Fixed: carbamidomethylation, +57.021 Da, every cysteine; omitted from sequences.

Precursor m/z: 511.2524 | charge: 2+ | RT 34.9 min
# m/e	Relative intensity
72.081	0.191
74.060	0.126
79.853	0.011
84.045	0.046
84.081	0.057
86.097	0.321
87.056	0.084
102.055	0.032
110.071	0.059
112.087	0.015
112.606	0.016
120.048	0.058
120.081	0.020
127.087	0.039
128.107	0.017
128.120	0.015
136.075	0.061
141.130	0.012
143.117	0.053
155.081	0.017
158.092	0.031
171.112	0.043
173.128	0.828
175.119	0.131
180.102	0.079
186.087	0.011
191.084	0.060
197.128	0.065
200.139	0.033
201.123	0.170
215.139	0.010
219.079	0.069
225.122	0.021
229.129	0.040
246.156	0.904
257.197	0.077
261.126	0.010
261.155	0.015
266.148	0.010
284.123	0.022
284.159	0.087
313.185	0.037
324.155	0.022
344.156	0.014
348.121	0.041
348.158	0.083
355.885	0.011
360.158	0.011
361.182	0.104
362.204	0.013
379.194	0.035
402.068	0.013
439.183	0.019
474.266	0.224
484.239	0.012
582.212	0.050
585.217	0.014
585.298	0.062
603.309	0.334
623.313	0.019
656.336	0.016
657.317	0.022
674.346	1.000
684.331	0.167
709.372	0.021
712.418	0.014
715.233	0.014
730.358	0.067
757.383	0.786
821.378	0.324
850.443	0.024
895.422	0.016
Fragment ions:
y1 175.119
y2 246.156
y3 361.182
y4 474.266
y5 603.309
y6 674.346
y7 821.378
b2 201.123
b3 348.158
y1-NH3 158.092
y2-NH3 229.129
y3-NH3 344.156
y5-H2O 585.298
y6-H2O 656.336
y6-NH3 657.317
y7-CH4SO 757.383
b3-CH4SO 284.159
b5-CH4SO 484.239
a2 173.128
int(M[Oxidation]A-CO) 191.084
int(M[Oxidation]A) 219.079
int(LM[Oxidation]) 261.126
int(M[Oxidation]AE) 348.121
imm(E-H2O) 84.045
imm(L/I) 86.097
imm(E) 102.055
imm(R-NH3) 112.087
Best candidate: SLM[Oxidation]AEIDAR - secure, 99%
Modified residues: oxidation on M3; Theoretical neutral mass: 1020.4910 Da; Precursor error: -0.7 ppm; Share of listed intensity explained: 76%; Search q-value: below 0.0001; Protein match: Spectrin beta chain (A0A3Q0KNV9); Protein positions: 1965-1973; Precursor neutral mass: 1020.490 Da; Order taken from the database: S1-L2

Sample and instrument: The sample under study is from Schistosoma mansoni. Sample conditions: material: esophageal fragment of adult worm; time: adult, 45 days after mouse infection. Proteins were subjected to digestion with trypsin. MS used: Q Exactive HF.